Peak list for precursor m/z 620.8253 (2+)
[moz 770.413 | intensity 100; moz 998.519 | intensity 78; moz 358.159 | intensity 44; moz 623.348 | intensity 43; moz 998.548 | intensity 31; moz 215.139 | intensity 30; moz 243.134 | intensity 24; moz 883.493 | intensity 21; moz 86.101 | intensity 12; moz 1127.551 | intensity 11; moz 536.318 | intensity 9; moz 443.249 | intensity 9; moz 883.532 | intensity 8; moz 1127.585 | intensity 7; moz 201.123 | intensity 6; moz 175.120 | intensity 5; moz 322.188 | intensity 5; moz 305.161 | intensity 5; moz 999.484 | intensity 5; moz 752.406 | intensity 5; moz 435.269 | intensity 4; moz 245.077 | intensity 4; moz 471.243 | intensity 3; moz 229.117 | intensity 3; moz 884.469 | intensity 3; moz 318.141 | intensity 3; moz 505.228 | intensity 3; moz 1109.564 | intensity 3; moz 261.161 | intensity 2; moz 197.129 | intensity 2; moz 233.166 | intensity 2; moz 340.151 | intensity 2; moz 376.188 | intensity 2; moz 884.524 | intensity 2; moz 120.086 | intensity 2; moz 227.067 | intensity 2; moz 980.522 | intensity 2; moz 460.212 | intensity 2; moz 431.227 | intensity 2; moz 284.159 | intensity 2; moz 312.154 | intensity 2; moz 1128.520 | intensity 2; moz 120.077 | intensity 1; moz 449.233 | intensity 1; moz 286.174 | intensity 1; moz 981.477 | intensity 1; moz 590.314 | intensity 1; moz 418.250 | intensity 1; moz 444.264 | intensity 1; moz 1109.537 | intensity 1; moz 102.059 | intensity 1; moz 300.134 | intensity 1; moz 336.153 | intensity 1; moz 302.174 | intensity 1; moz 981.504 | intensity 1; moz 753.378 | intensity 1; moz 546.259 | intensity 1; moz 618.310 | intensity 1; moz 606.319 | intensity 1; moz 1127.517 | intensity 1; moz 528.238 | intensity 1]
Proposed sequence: LEDIFSTLFR (99%)
Calculated mass: 1239.6499 Da; Precursor mass error: -11.2 ppm; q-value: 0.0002
Annotation: y1+ 175.120; internal DI-CO 201.123; a2+ 215.139; internal ED-H2O 227.067; internal DI 229.117; internal IF-CO 233.166; b2+ 243.134; internal ED 245.077; internal IF 261.161; y2-NH3+ 305.161; internal FST-H2O 318.141; y2+ 322.188; internal FST 336.153; b3-H2O+ 340.151; b3+ 358.159; internal DIF 376.188; y3-NH3+ 418.250; y3+ 435.269; a4+ 443.249; b4+ 471.243; internal EDIF 505.228; y4+ 536.318; a5+ 590.314; y5-NH3+ 606.319; b5+ 618.310; y5+ 623.348; y6-H2O+ 752.406; y6+ 770.413; y7+ 883.493; y8-H2O+ 980.522; y8-NH3+ 981.504; y8+ 998.519; y9-H2O+ 1109.564; y9+ 1127.585

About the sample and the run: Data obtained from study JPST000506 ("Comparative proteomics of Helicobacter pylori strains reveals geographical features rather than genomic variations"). Recorded for this sample: organism: Helicobacter pylori. The proteins underwent trypsin digestion.